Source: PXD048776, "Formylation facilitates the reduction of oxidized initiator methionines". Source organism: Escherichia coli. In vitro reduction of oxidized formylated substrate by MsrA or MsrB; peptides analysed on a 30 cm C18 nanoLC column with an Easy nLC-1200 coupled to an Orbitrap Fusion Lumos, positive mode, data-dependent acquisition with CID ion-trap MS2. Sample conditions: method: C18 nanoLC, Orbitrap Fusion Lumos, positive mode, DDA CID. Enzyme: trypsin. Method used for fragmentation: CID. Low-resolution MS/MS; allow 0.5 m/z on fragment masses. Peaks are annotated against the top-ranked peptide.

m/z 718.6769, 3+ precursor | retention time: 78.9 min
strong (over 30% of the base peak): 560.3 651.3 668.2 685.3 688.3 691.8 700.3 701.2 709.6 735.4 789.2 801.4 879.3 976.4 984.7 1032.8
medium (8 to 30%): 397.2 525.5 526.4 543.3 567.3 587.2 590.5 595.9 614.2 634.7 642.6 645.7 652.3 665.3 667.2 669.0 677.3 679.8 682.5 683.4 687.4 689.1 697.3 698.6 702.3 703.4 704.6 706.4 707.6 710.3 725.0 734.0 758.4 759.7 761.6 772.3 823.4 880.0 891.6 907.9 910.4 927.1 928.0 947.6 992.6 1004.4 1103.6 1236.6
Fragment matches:
397.2 y4
526.4 y9++
560.3 y5
595.9 b12++
614.2 b6
667.2 b7-H2O
668.2 b13-H2O++ or b7-NH3
677.3 b13++
685.3 b7
688.3 y6
689.1 y6 13C
691.8 y12++
734.0 b14++
735.4 y13++
772.3 b8
801.4 y7
879.3 b16++
907.9 b17++
927.1 y17++
976.4 b18++
984.7 y18++
1032.8 b19++
1103.6 b11
What it could be: {"SVDPNTASPYASYLQYGHIA": "99%"}
PTMs: none
Elemental formula: C97H140N24O32
Monoisotopic mass: 2153.0065 Da
Share of listed intensity explained: 49%
Bond coverage: 14 of 19
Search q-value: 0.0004
Source protein: Periplasmic oligopeptide-binding protein OppA (oppA, P23843)
Organism: Escherichia coli
Measured neutral mass: 2153.009 Da
Order not shown by the fragments: S1-V2, P4-T6, P9-A11